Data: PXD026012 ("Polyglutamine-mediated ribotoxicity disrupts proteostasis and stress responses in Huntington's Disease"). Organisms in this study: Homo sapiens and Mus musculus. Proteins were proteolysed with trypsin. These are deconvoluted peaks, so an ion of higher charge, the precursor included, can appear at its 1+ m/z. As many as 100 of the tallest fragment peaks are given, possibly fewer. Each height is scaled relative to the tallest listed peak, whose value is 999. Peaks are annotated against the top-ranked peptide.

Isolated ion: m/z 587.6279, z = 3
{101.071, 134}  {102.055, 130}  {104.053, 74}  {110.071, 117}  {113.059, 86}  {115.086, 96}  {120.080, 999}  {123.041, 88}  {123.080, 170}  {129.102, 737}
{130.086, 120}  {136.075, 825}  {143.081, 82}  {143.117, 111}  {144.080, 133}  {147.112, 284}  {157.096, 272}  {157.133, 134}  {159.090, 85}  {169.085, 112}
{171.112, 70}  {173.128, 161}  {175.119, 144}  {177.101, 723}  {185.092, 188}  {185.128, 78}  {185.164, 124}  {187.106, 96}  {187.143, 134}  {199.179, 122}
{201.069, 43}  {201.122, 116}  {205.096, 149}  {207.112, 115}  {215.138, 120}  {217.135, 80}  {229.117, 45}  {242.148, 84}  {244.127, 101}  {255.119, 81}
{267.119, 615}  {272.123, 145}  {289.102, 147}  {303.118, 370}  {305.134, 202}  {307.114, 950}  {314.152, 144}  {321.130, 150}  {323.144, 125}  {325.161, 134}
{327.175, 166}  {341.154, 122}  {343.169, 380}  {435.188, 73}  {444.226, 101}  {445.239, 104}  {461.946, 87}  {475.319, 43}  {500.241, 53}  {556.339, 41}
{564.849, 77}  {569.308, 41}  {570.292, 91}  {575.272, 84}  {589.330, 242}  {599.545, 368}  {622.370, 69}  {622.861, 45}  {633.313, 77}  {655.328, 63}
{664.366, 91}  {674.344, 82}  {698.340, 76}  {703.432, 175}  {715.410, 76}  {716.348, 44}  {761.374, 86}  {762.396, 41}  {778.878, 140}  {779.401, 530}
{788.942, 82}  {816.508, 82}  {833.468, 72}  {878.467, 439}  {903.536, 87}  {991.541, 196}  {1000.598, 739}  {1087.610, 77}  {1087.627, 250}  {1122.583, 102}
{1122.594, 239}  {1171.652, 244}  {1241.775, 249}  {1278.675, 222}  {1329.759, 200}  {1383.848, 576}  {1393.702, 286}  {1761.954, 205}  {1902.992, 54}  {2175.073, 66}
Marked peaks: {"y1 +K": 147.11, "y6": 664.37, "y7 +D": 779.40, "y8 +V": 878.47, "y9 +L": 991.54, "y10 +M": 1122.59, "y12 +GV": 1278.68, "y13 +D": 1393.70, "y14^2 +Y": 778.88, "b2 +GF": 205.10, "y1-H2O": 129.10, "y1-NH3": 130.09, "y7-H2O": 761.37, "a2": 177.10, "internal DGV": 272.12, "internal YDGV": 435.19, "Imm-Q": 101.07, "Imm-M": 104.05, "Imm-F": 120.08, "Imm-Y": 136.08}
Ranked matches:
  GFYDGVMLVDGFKGQK - firm
Chemical formula: C81H121N19O23S | Error: +0.9 ppm | Share of listed intensity explained: 35% | Bond coverage: 9 of 15 | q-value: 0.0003 | Source protein: Leucine--tRNA ligase, cytoplasmic (Lars1, Q8BMJ2) | Residues: 473-488 | Taxon: Mus musculus | Residues whose order the peaks leave open: G1-F2, G5-V6, G11-Q15